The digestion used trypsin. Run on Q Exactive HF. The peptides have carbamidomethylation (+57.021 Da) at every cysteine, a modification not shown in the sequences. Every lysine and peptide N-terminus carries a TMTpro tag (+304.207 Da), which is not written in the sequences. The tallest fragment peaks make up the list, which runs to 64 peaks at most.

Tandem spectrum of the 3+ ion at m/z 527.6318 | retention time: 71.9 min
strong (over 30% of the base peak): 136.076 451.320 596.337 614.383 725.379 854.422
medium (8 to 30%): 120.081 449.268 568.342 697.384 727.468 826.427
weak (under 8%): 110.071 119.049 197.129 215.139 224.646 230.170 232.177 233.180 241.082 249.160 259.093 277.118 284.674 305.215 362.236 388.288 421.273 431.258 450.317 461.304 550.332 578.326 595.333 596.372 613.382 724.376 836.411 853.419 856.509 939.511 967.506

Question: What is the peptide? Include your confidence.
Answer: GSFEEIYK
Probability correct: 99%
Runners-up: none in contention

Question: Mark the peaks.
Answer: b5 = 854.422 | y2 = 614.383 | b4 = 725.379 | y1 = 451.320 | immonium Y = 136.076 | b3 = 596.337 | b2 = 449.268 | a5 = 826.427 | immonium F = 120.081 | a3 = 568.342 | a4 = 697.384 | y3 = 727.468 | b6 = 967.506 | intact tag = 305.215 | internal-EE-H2O = 241.082 | b1 = 362.236 | internal-EE = 259.093 | b2-H2O = 431.258 | b3-H2O = 578.326 | a2 = 421.273 | a6 = 939.511 | b5-H2O = 836.411 | internal-FE = 277.118 | y4 = 856.509 | y2-H2O = 596.372

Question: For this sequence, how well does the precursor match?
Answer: The expected m/z is 527.6320, making the error -0.5 ppm.

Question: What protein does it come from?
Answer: RCG40097 (Rras2, F7ESH4), residues 99 to 106.